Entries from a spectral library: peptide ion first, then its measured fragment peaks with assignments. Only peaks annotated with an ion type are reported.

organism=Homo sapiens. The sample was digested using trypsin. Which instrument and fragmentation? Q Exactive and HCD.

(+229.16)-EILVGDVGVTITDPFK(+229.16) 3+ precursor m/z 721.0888
157.097 26 internal-VG
183.113 28 internal-VT-H2O
187.144 148 internal-TI-CO
201.124 36 internal-VT
215.139 67 internal-TI
230.170 169 whole tag
240.134 96 internal-GVT-H2O
258.145 59 internal-GVT
272.124 56 internal-VGD
310.702 85 y(3)++
316.187 24 internal-TIT
329.146 19 internal-GDVG
331.218 27 a(1)
359.213 128 b(1)
376.276 317 y(1)
444.302 40 a(2)
472.297 202 b(2)
523.345 178 y(2)
557.387 22 a(3)
585.382 426 b(3)
620.397 999 y(3)
684.450 246 b(4)
735.425 104 y(4)
741.471 76 b(5)
836.473 139 y(5)
856.499 723 b(6)
927.571 26 a(7)
949.557 29 y(6)
955.567 155 b(7)
1012.589 355 b(8)
1050.605 32 y(7)
1111.657 50 b(9)
1194.693 74 b(10)-H2O
Certainty: 99%